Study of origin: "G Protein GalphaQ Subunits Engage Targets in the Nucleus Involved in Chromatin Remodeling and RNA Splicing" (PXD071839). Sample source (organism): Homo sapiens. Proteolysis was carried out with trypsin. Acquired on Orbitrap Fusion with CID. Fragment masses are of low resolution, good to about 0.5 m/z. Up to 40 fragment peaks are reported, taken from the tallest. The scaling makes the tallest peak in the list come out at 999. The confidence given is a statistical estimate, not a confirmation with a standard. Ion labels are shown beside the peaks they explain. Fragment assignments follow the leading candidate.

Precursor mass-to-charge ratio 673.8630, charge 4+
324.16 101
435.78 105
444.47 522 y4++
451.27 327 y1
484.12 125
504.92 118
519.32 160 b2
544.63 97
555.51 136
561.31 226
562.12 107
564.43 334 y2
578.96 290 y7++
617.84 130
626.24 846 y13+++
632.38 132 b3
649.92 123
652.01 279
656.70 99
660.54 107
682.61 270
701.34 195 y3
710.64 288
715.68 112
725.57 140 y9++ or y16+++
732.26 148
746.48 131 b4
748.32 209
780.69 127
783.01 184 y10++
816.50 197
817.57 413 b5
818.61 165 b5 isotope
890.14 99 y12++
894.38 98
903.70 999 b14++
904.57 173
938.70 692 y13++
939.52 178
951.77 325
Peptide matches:
#1 [+304.2071]-VDINAPDVDVH[+57.0215]GPDWHLK[+304.2071] (confidence 0.55)
#2 [+304.2071]-VDINAPDVDVHGPD[+57.0215]WHLK[+304.2071] (confidence 0.10)
#3 [+304.2071]-VDINAPDVD[+57.0215]VHGPDWHLK[+304.2071] (confidence 0.05)
#4 another sequence or form (confidence 0.30)
The fragments leave the site open.
Measured neutral mass: 2691.423 Da